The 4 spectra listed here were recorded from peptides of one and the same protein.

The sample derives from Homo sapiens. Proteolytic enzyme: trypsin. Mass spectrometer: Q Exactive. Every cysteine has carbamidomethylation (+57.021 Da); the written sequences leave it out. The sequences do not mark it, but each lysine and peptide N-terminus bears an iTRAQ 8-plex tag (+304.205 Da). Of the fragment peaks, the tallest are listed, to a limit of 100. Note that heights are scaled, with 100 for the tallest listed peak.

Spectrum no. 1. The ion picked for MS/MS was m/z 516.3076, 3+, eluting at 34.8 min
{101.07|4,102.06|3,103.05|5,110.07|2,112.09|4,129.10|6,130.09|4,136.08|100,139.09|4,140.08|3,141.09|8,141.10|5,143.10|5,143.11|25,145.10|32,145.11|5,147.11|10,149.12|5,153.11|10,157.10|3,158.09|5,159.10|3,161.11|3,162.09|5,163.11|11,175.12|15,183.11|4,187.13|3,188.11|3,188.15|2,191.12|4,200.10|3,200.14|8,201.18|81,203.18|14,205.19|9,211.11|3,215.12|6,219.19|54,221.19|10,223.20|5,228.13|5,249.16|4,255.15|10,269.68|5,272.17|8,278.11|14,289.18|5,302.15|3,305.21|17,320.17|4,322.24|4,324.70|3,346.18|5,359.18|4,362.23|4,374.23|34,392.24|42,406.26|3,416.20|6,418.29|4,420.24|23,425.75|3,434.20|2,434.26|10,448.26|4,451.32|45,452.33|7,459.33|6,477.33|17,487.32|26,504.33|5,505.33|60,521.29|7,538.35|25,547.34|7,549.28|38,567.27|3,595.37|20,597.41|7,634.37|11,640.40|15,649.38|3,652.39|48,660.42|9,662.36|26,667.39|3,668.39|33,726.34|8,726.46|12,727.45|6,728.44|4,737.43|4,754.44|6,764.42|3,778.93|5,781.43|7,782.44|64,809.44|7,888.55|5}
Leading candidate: SLYNLGGSK
Conf.: 0.99
Interpreted peaks: y1 (451.32), y2 (538.35), y2²⁺ (269.68), y3 (595.37), y4 (652.39), b1 (392.24), b2 (505.33), b3 (668.39), b4 (782.44), y3-H2O²⁺ (289.18), y5-H2O²⁺ (374.23), b2-H2O (487.32), b4-H2O (764.42), a2 (477.33), a3 (640.40), a4 (754.44), int. NL-CO (200.14), int. NL (228.13), int. YN (278.11), immonium Y (136.08), whole tag (305.21)

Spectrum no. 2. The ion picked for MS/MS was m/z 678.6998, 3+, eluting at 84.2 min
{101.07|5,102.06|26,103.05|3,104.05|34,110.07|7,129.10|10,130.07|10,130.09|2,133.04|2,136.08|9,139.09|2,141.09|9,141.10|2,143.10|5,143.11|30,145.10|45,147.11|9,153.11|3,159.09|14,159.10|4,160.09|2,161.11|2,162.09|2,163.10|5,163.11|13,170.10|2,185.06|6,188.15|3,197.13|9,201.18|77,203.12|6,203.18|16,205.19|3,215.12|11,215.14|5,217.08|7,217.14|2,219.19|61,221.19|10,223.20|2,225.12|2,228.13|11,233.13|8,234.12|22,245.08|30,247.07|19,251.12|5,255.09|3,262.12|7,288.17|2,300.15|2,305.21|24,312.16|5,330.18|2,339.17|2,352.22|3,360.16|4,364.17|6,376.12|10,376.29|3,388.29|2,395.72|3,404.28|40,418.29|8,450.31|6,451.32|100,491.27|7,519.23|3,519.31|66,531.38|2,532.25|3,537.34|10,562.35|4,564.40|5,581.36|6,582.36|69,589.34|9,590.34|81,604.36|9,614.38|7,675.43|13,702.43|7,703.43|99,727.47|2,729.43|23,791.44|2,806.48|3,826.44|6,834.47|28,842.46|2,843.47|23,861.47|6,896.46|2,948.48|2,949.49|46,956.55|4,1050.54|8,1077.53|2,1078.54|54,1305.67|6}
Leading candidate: VDALMDEINFMK
Conf.: 0.99
Interpreted peaks: y1 (451.32), y2 (582.36), y3 (729.43), y4 (843.47), y5 (956.55), b1 (404.28), b2 (519.31), b3 (590.34), b4 (703.43), b5 (834.47), b6 (949.49), b7 (1078.54), b9 (1305.67), y4-NH3 (826.44), a1 (376.29), a3 (562.35), a4 (675.43), a5 (806.48), a7 (1050.54), int. DE-CO (217.08), int. IN (228.13), int. NF-CO (234.12), int. DE (245.08), int. MD (247.07), int. NF (262.12), int. DAL (300.15), int. LMD (360.16), int. MDE (376.12), immonium E (102.06), immonium M (104.05), whole tag (305.21)

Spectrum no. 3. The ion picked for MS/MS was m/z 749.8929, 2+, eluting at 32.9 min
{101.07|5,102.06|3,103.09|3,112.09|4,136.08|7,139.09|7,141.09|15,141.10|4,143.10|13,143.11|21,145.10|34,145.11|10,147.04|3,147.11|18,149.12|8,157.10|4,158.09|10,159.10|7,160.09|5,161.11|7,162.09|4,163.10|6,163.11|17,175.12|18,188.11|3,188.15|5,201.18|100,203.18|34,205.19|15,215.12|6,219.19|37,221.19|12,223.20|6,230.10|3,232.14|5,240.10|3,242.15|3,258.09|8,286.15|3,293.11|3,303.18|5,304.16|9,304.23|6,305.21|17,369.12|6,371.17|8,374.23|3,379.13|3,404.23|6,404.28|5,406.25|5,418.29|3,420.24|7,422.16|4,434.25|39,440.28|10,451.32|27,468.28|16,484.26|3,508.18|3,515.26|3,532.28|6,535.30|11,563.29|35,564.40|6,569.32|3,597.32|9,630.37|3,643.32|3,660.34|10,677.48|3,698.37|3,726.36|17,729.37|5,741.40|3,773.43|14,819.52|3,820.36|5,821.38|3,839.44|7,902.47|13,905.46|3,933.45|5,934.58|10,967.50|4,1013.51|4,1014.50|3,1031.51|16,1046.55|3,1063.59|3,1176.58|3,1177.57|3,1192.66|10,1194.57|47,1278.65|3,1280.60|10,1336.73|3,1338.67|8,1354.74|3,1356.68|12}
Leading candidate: YEELQQTAGR
Conf.: 0.99
Interpreted peaks: y1 (175.12), y2 (232.14), y3 (303.18), y4 (404.23), y5 (532.28), y6 (660.34), y7 (773.43), y8 (902.47), y9 (1031.51), b1 (468.28), b2 (597.32), b3 (726.36), b4 (839.44), b5 (967.50), y1-NH3 (158.09), y2-NH3 (215.12), y3-NH3 (286.15), y5-NH3 (515.26), y6-NH3 (643.32), a1 (440.28), a2 (569.32), a3 (698.37), immonium Q (101.07), immonium E (102.06), immonium R-NH3 (112.09), immonium Y (136.08), whole tag (305.21)

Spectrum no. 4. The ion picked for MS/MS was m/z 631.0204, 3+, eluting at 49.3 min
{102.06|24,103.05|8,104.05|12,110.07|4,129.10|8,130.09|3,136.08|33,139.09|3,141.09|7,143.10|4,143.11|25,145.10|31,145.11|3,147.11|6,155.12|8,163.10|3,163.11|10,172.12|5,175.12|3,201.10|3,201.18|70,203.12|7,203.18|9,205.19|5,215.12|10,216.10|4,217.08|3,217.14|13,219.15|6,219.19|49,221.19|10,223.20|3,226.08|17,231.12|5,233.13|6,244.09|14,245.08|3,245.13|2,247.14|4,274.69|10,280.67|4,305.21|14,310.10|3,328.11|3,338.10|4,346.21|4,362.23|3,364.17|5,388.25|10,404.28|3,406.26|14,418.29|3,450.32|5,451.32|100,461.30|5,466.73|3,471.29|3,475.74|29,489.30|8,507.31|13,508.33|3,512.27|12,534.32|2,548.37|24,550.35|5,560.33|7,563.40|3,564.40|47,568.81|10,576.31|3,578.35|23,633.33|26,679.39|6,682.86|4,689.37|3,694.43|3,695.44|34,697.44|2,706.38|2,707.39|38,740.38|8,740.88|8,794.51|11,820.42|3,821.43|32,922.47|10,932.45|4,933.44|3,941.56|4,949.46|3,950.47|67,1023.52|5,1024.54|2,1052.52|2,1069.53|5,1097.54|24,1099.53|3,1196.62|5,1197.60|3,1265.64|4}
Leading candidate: TTAENEFVMLK
Conf.: 0.99
Interpreted peaks: y1 (451.32), y2 (564.40), y3 (695.44), y4 (794.51), b1 (406.26), b2 (507.31), b3 (578.35), b4 (707.39), b5 (821.43), b6 (950.47), b7 (1097.54), b8 (1196.62), b2-H2O (489.30), b3-H2O (560.33), b4-H2O (689.37), b6-NH3 (933.44), a3 (550.35), a4 (679.39), a6 (922.47), immonium E (102.06), immonium M (104.05), whole tag (305.21)

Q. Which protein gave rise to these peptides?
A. Keratin, type II cytoskeletal 5 (KRT5, P13647).

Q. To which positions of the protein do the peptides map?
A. SLYNLGGSK (64-72), TTAENEFVMLK (266-276), VDALMDEINFMK (293-304), YEELQQTAGR (365-374).

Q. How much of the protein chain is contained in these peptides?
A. They cover 7% of the protein, 42 of its 590 residues.